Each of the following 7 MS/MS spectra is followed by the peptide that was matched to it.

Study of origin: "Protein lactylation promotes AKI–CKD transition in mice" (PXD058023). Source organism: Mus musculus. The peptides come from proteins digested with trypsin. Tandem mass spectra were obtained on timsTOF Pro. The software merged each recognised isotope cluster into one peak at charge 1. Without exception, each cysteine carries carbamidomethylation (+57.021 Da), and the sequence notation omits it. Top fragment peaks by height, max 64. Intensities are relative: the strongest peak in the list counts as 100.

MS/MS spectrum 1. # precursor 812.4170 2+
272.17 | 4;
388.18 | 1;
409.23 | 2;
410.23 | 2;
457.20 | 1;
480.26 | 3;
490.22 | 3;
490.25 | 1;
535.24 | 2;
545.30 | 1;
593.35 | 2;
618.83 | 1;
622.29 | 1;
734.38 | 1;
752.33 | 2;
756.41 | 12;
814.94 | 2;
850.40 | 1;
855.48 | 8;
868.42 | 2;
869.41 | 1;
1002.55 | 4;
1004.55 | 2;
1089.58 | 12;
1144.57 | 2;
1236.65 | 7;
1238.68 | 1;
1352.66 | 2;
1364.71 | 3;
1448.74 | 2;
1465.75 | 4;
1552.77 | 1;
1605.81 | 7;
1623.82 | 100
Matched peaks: 272.17 = y2; 388.18 = b4; 409.23 = y3; 480.26 = y4; 545.30 = y9++; 593.35 = y5; 618.83 = y10++; 622.29 = b6; 752.33 = b7-NH3; 756.41 = y6; 850.40 = b8-H2O; 855.48 = y7; 868.42 = b8; 1002.55 = y8; 1089.58 = y9; 1144.57 = b10; 1236.65 = y10; 1352.66 = b12; 1364.71 = y11; 1448.74 = y12-NH3; 1465.75 = y12; 1552.77 = y13; 1623.82 = precursor
What it could be:
1. ASTQFSFVYLAHPR, probability 99%
Elemental formula: C76H110N20O20 | Bond coverage: 12 of 13 | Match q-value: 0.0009 | Order not shown by the fragments: P13-R14

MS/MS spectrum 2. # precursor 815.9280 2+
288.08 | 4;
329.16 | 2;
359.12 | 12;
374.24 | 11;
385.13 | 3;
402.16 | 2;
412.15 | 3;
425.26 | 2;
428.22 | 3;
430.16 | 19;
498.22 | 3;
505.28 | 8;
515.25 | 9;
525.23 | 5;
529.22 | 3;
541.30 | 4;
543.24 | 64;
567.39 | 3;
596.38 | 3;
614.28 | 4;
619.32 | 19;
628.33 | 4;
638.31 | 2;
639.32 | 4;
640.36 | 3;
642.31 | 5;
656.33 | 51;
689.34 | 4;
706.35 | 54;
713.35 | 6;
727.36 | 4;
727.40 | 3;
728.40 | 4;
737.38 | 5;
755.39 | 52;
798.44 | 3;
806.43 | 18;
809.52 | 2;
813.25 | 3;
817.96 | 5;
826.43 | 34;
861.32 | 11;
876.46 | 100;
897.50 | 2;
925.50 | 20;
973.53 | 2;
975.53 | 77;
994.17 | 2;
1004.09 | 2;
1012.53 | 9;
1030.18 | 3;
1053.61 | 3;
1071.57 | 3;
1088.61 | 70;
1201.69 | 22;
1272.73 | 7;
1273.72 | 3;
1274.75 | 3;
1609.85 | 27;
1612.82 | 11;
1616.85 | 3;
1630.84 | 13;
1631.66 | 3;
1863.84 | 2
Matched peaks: 288.08 = b3; 359.12 = b4; 374.24 = y3; 402.16 = a5; 412.15 = b5-H2O; 430.16 = b5; 505.28 = y4; 515.25 = a6; 525.23 = b6-H2O; 543.24 = b6; 619.32 = y5; 628.33 = a7; 638.31 = b7-H2O; 656.33 = b7; 706.35 = y6; 737.38 = b8-H2O; 755.39 = b8; 798.44 = a9; 826.43 = b9; 876.46 = y8; 897.50 = a10; 925.50 = b10; 975.53 = y9; 1012.53 = b11; 1088.61 = y10; 1201.69 = y11; 1272.73 = y12; 1630.84 = precursor
What it could be:
1. DDGAAILVAVSNMVQK, probability 99%
Elemental formula: C69H119N19O24S | Bond coverage: 11 of 15 | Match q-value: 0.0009 | Order not shown by the fragments: D1-G3, V14-K16

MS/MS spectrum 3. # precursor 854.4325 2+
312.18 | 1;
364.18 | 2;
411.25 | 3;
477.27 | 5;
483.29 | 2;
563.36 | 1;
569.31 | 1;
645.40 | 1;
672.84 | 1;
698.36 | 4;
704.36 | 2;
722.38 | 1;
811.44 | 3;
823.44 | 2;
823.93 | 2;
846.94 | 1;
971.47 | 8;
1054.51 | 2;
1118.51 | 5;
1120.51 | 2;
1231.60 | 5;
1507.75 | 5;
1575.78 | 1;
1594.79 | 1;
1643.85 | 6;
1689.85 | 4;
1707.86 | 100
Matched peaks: 312.18 = y2; 364.18 = b3; 411.25 = y3; 477.27 = b4; 569.31 = y5; 672.84 = y11++; 698.36 = y6; 811.44 = y7; 971.47 = y8; 1054.51 = y9-CH4SO; 1118.51 = y9; 1231.60 = y10; 1507.75 = y12; 1594.79 = y13; 1707.86 = precursor
What it could be:
1. LSYLLM(ox)CLESAVHR, probability 99%
Elemental formula: C74H122N20O22S2 | Bond coverage: 11 of 13 | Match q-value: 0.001 | Order not shown by the fragments: S10-A11, H13-R14

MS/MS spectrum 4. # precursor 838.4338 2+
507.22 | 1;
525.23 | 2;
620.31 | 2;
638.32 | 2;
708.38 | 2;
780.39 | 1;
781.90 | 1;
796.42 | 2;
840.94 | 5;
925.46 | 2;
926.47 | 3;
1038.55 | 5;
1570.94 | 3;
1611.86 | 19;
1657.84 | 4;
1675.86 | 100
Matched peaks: 507.22 = b4-H2O; 525.23 = b4; 620.31 = b5-H2O; 638.32 = b5; 708.38 = y11++; 781.90 = y12++; 796.42 = y6; 925.46 = y7; 1038.55 = y8; 1675.86 = precursor
What it could be:
1. IM(ox)YTILEHTFHVR, probability 90%
Elemental formula: C77H118N20O20S | Bond coverage: 6 of 12 | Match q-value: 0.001 | Order not shown by the fragments: Y3-T4, H8-R13

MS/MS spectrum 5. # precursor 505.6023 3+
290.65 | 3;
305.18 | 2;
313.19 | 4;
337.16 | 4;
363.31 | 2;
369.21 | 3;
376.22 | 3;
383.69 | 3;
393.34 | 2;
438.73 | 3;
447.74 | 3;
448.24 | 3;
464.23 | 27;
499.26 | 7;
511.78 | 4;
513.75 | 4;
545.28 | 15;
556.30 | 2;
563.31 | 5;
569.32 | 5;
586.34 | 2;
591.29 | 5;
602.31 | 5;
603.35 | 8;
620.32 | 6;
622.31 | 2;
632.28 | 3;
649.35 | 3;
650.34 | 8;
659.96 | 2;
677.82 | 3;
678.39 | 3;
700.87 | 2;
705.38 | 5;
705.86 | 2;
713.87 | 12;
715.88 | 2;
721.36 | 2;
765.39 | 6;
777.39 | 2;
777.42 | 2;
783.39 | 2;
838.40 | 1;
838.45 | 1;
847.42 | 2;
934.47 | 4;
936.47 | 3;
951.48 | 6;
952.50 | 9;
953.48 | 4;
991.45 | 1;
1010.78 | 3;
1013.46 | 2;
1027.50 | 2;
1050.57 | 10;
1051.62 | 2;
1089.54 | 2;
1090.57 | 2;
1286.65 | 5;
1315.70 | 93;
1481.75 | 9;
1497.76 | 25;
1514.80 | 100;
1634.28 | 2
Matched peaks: 305.18 = y3; 313.19 = b3; 376.22 = y4; 513.75 = b9++; 545.28 = y10++; 603.35 = y6; 649.35 = y12-H2O++; 713.87 = y13-NH3++; 765.39 = b7; 934.47 = y9-H2O; 1089.54 = y10; 1315.70 = y12; 1514.80 = precursor
What it could be:
1. AQIIHDSFNLASAK, probability 99%
Elemental formula: C67H107N19O21 | Bond coverage: 8 of 13 | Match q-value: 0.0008 | Order not shown by the fragments: A1-Q2, H5-S7, S12-K14

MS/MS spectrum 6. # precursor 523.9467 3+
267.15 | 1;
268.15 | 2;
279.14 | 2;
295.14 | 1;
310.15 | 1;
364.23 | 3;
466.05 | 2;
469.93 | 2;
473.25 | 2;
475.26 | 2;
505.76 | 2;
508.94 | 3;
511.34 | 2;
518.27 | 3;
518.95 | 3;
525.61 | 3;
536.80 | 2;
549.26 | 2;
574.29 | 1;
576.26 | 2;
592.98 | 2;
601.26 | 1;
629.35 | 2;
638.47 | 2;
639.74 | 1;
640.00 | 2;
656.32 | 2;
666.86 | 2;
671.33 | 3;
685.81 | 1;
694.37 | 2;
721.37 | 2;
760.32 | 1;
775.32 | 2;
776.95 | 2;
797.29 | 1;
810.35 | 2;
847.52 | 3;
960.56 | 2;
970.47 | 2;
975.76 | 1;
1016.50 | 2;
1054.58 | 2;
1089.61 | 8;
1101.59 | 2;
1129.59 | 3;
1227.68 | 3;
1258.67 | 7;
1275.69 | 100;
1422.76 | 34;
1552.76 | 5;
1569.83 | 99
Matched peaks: 267.15 = a2; 295.14 = b2; 364.23 = int. LHL; 518.27 = precursor-NH3+++; 536.80 = y9-NH3++; 629.35 = y10-H2O++; 810.35 = b6; 1089.61 = y9; 1258.67 = y10-NH3; 1275.69 = y10; 1422.76 = y11; 1569.83 = precursor
What it could be:
1. FFWNQSLHLHLK, probability 90%
Elemental formula: C77H108N20O16 | Bond coverage: 4 of 11 | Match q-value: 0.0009 | Order not shown by the fragments: N4-S6, L7-K12

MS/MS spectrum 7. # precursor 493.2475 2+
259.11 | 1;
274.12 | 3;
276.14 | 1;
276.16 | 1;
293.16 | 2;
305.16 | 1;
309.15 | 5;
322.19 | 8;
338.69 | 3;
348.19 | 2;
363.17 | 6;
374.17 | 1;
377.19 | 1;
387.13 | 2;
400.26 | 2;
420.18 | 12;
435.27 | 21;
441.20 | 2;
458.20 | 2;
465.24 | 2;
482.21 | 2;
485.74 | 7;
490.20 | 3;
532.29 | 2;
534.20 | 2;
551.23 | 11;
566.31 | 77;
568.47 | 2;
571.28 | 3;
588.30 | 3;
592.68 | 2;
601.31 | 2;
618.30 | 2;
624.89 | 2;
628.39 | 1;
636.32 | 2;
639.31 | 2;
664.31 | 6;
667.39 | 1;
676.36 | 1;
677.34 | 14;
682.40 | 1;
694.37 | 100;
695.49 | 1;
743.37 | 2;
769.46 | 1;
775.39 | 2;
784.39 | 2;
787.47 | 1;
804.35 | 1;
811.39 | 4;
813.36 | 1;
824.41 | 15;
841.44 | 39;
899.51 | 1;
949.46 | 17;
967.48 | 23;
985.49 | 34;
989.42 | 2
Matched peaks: 274.12 = b3-H2O; 305.16 = y2-NH3; 322.19 = y2; 363.17 = int. SFQ; 420.18 = b4; 435.27 = y3; 534.20 = b5-NH3; 551.23 = b5; 566.31 = y4; 636.32 = a6; 664.31 = b6; 677.34 = y5-NH3; 694.37 = y5; 811.39 = b7; 824.41 = y6-NH3; 841.44 = y6; 985.49 = precursor
What it could be:
1. GSFQMIFR, probability 99%
Elemental formula: C45H68N12O11S | Bond coverage: 6 of 7 | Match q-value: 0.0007 | Order not shown by the fragments: G1-S2